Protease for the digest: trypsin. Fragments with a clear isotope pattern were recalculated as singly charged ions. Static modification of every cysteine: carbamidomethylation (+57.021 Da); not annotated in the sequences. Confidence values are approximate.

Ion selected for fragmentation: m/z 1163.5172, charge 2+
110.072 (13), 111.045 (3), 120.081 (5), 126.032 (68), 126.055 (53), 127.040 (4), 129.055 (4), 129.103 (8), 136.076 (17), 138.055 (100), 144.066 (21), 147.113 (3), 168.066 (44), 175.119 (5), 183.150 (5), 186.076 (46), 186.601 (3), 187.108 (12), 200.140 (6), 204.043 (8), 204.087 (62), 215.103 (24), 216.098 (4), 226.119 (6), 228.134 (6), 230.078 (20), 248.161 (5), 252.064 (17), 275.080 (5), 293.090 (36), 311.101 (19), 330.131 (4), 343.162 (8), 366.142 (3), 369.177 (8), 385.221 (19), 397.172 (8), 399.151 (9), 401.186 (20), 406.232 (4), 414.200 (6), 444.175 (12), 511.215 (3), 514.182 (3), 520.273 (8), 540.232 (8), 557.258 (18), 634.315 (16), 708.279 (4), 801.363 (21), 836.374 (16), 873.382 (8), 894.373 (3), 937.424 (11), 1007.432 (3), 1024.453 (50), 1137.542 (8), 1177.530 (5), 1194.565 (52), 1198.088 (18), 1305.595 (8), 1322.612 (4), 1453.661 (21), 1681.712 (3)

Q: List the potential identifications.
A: {"DVDNLANMMQGLSTSDNNSATK": "very high, 99%"}

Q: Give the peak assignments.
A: 129.103 is y1-H2O, 147.113 is y1, 187.108 is a2, 215.103 is b2, 248.161 is y2, 330.131 is b3, 343.162 is int DNL, 406.232 is y4, 414.200 is int DNLA, 444.175 is b4, 520.273 is y5, 540.232 is b5-NH3, 557.258 is b5, 634.315 is y6, 836.374 is y8, 873.382 is b8, 937.424 is y9, 1007.432 is y10-NH3, 1024.453 is y10, 1137.542 is y11, 1177.530 is y12-NH3, 1194.565 is y12, 1305.595 is y13-NH3, 1322.612 is y13, 1453.661 is y14, 1681.712 is y16-NH3

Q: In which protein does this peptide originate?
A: Poly [ADP-ribose] polymerase 14-like (A0A913YCY8), residues 2031 to 2052.

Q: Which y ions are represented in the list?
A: y1, y2, y4, y5, y6, y8, y9, y10, y11, y12, y13 and y14.

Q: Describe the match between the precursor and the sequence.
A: Error -0.6 ppm vs. calculated m/z 1163.5179.

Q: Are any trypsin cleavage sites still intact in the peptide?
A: No, none.